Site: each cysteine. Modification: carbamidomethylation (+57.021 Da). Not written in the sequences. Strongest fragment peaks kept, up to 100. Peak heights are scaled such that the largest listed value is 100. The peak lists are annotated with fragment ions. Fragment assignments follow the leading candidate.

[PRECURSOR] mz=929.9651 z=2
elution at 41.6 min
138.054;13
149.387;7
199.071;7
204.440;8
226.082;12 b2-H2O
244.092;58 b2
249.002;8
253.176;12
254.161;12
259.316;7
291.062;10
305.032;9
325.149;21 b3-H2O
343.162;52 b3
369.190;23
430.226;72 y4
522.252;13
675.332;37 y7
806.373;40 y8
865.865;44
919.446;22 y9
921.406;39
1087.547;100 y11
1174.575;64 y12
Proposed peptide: ENVLTQSPAIMSASPGEK - probable
PTMs: none
Elemental formula: C78H131N21O29S
Calculated mass: 1857.9142 Da
Intensity explained: 69%
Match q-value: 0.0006
Order not fixed by the main ion series: E1-N2, L4-Q6, P8-A9, S12-S14, P15-K18

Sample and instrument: The biological material was derived from Mus musculus. The study asks which proteins on plasma-derived exosomes may relate to exosome clearance, which is delayed in mice lacking macrophages. Exosomes from the plasma of macrophage-depleted mice and of untreated control mice were compared by proteomics, with three samples per group. Experimental condition: material: plasma-derived exosomes; treatment: untreated. Proteins were proteolysed with trypsin. Which instrument? Q Exactive.